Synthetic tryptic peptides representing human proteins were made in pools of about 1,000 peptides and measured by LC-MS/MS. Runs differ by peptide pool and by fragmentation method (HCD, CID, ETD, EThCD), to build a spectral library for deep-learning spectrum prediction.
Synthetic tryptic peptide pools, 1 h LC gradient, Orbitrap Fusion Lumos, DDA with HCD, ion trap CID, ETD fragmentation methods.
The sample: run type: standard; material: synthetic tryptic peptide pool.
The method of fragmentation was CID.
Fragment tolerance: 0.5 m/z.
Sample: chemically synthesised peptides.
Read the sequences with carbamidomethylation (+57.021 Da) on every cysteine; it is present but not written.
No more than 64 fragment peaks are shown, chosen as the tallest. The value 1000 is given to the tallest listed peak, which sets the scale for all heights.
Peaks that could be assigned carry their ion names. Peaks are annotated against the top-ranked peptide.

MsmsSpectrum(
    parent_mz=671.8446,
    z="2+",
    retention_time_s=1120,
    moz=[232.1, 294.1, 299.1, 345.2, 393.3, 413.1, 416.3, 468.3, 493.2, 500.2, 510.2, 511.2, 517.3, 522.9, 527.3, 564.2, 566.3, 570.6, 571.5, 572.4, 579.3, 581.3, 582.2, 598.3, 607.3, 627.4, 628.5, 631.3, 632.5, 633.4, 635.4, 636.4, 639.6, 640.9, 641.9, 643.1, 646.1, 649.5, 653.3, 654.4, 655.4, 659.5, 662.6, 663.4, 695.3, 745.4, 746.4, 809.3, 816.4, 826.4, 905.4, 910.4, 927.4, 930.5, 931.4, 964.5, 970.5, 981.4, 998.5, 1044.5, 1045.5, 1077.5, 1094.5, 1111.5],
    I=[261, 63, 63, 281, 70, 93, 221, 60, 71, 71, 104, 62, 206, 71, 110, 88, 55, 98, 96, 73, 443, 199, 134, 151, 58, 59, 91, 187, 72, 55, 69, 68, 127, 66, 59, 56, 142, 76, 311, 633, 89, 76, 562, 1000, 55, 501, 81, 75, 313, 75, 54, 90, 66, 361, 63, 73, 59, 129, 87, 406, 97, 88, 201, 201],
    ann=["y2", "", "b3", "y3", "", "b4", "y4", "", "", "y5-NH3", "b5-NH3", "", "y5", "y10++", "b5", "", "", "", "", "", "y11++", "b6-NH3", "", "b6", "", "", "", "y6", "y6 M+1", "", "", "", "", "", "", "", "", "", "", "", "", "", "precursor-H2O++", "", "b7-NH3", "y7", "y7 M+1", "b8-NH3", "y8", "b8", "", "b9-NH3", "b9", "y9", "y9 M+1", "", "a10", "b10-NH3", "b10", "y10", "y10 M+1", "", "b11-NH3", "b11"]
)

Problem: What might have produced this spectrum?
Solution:
* ANINNANNTALGR	near certain

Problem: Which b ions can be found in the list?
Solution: b3, b4, b5, b6, b8, b9, b10 and b11.